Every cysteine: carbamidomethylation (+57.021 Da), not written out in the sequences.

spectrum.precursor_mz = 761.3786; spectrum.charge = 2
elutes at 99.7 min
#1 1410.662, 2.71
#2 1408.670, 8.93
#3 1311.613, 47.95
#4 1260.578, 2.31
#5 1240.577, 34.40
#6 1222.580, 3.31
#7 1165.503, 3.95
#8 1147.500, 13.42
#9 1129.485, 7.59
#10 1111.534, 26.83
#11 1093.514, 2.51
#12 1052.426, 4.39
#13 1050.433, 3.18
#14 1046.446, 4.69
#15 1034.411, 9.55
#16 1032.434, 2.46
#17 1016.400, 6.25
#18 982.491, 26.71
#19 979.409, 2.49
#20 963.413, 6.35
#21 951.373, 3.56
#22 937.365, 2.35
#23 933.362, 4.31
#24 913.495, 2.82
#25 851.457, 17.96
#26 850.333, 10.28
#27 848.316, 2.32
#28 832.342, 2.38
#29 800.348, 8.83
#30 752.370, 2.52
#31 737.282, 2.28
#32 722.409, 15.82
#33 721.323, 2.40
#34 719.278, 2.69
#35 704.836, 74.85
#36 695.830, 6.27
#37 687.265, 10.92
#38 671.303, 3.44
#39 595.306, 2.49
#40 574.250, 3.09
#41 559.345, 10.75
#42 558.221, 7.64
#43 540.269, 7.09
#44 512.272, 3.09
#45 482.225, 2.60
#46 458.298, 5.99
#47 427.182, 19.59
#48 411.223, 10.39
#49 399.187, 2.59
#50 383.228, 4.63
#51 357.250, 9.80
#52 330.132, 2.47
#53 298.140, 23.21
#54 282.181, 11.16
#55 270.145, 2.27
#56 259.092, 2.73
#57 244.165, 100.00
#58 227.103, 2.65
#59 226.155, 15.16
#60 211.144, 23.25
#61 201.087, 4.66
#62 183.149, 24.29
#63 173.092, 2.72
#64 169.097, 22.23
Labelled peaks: [(244.165, "y2 +PK"), (357.250, "y3 +L"), (458.298, "y4 +T"), (559.345, "y5 +T"), (722.409, "y6 +Y"), (851.457, "y7 +E"), (982.491, "y8 +M"), (1111.534, "y9 +E"), (1240.577, "y10 +E"), (1311.613, "y11 +A"), (1408.670, "y12 +P"), (704.836, "y12^2+"), (211.144, "b2 +LP"), (282.181, "b3 +A"), (411.223, "b4 +E"), (540.269, "b5 +E"), (671.303, "b6 +M"), (800.348, "b7 +E"), (963.413, "b8 +Y"), (1165.503, "b10 +TT"), (226.155, "y2-H2O"), (1093.514, "y9-H2O"), (695.830, "y12-H2O^2+"), (1046.446, "b9-H2O"), (1147.500, "b10-H2O"), (1260.578, "b11-H2O"), (183.149, "a2"), (383.228, "a4"), (512.272, "a5"), (752.370, "precursor-H2O^2+"), (169.097, "PA internal"), (173.092, "AE-CO internal"), (201.087, "AE internal"), (259.092, "EE internal"), (298.140, "PAE internal"), (330.132, "AEE internal"), (427.182, "PAEE internal"), (558.221, "PAEEM internal"), (687.265, "PAEEME internal")]
Proposed peptide: LPAEEMEYTTLPK (confident, 99%)
Formula: C68H108N14O23S
Calculated monoisotopic mass: 1520.7432 Da
Precursor error: -0.4 ppm
Backbone bonds with an ion: 11 of 12
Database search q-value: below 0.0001
Order not fixed by the main ion series: P12-K13

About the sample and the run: The analysed material came from Aquifex aeolicus. Experimental condition: strain: VF5; material: cells; medium: SME mineral medium with thiosulfate under H2/CO2; time: late exponential phase; extract: total protein extract (5% SDS), S-Trap digestion. For digestion, trypsin was used. Instrument = Q Exactive; fragmentation = HCD.